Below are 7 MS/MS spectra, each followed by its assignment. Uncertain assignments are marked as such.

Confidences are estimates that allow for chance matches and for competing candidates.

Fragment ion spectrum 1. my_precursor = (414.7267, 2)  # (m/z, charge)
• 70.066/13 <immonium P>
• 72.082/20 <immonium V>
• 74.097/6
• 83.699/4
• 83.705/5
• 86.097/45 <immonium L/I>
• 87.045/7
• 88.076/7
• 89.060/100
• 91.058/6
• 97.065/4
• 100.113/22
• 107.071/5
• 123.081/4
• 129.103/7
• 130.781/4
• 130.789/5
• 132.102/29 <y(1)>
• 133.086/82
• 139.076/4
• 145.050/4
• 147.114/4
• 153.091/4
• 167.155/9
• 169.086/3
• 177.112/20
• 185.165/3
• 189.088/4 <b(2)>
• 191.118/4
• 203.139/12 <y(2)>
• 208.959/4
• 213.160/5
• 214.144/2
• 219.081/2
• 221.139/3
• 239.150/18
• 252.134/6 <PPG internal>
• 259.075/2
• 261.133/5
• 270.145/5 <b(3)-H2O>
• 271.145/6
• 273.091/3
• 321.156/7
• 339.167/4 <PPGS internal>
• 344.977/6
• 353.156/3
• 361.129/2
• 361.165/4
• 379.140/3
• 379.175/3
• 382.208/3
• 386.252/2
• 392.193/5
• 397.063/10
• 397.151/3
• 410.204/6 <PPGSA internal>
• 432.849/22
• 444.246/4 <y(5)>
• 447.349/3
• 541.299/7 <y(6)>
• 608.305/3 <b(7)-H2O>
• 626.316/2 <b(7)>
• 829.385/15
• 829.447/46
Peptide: TSVPPGSAL
Match probability: 80%
Not ruled out: anything else (confidence 20%)

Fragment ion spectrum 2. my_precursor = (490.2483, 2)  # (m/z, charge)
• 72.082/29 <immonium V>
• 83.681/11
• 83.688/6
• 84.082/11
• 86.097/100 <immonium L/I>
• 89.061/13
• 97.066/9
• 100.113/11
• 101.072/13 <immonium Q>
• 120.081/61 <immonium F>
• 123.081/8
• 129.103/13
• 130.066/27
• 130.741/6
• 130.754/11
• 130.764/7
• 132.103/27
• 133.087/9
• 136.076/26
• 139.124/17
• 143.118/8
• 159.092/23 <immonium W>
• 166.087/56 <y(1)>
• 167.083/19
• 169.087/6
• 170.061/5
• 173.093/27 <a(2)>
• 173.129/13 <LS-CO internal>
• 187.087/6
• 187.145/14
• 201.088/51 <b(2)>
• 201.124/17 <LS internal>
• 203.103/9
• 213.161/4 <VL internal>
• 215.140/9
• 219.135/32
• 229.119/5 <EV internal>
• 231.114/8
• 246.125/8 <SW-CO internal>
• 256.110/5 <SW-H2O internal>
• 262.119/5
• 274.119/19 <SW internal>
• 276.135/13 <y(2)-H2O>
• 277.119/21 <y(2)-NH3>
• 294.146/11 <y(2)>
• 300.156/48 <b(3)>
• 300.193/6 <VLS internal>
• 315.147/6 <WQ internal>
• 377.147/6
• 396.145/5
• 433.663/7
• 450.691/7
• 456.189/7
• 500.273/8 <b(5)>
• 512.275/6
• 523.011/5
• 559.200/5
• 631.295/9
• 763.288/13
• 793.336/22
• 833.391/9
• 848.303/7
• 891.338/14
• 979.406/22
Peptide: AEVLSWQF
Match probability: 85%
Not ruled out: anything else (confidence 15%)
Mods: none | Formula: C47H66N10O13 | Calculated monoisotopic mass: 978.4811 Da | Backbone bonds with an ion: 5 of 7 | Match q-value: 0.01 | Protein match: Signal transducer and activator of transcription 3 (STAT3, P40763) | Organism: Homo sapiens

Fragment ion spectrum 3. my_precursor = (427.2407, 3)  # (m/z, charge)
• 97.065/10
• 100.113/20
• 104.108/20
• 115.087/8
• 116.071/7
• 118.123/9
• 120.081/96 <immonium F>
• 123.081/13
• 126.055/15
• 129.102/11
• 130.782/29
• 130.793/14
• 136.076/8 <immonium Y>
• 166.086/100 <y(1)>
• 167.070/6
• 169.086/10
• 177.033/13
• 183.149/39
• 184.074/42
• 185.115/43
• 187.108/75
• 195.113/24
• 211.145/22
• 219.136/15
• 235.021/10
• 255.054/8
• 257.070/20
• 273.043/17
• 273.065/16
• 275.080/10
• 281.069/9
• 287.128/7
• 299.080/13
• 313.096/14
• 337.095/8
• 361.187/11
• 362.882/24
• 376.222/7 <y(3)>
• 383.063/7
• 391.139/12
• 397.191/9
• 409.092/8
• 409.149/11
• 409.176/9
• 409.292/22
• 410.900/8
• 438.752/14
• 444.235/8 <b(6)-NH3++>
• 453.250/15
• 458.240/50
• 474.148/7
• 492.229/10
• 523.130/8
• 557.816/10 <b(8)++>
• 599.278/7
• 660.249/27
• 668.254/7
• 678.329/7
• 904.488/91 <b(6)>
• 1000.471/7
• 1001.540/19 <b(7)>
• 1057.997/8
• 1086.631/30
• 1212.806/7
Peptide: KYRRYHPLF
Match probability: 55%
Not ruled out: anything else (confidence 45%)

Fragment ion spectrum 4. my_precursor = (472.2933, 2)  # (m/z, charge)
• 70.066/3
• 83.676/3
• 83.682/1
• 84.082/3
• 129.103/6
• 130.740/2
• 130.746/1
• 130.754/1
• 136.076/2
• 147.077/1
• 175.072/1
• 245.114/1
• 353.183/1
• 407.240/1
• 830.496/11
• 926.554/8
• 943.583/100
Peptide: unknown

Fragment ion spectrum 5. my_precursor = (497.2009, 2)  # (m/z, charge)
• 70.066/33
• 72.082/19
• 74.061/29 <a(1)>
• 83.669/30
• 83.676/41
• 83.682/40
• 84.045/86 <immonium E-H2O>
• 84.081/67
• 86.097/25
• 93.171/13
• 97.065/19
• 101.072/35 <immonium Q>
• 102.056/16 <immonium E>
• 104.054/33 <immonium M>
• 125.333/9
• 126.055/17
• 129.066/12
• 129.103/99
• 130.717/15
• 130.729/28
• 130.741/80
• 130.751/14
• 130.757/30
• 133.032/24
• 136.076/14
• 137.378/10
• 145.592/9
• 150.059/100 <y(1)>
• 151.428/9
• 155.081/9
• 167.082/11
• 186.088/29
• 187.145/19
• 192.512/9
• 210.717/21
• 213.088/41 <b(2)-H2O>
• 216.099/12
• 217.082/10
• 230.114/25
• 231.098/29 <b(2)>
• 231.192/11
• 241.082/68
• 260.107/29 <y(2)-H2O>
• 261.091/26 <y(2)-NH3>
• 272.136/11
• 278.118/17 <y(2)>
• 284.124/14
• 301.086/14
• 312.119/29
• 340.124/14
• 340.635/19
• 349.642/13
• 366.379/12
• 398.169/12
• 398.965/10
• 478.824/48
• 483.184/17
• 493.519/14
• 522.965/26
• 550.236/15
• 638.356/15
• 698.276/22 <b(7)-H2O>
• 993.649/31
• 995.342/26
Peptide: TEEGGNQQM
Match probability: 50%
Not ruled out: anything else (confidence 50%)

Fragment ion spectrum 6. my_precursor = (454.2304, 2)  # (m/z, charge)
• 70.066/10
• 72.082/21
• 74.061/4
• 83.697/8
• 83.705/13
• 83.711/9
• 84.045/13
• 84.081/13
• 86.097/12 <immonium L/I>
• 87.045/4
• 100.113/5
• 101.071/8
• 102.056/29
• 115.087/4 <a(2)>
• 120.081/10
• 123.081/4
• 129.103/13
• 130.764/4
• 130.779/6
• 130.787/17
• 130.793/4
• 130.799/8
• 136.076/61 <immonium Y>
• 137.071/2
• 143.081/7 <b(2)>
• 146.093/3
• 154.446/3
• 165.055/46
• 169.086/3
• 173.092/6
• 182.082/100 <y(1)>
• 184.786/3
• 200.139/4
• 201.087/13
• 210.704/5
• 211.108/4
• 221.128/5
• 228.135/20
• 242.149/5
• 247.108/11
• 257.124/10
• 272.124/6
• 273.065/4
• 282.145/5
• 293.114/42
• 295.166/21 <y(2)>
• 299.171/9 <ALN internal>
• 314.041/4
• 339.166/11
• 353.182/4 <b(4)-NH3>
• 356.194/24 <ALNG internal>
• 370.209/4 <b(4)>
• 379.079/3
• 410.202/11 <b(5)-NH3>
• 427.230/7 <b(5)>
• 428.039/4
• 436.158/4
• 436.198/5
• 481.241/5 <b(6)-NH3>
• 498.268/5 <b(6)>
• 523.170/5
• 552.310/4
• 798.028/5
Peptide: AALNGADIY
Match probability: 95%
Mods: none | Formula: C40H62N10O14 | Calculated monoisotopic mass: 906.4447 Da | Backbone bonds with an ion: 6 of 8 | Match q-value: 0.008 | Protein match: Heterogeneous nuclear ribonucleoprotein L-like (HNRNPLL, Q8WVV9) | Organism: Homo sapiens

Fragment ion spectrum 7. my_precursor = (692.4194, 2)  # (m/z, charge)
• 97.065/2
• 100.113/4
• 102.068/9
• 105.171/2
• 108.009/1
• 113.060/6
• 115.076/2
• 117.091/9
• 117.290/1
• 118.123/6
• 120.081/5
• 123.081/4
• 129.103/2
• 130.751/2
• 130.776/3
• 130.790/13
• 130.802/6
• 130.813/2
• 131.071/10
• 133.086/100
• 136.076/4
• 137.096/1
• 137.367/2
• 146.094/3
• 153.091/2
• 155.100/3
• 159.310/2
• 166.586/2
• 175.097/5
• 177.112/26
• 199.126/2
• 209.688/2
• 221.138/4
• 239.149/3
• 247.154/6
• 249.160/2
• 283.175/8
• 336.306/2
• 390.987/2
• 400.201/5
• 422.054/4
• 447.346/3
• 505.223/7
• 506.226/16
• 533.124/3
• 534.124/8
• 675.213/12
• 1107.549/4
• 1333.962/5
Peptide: no peptide assigned

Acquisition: Sample organism: Homo sapiens. Prep note: protease digestion skipped. Spectra were acquired on Q Exactive HF.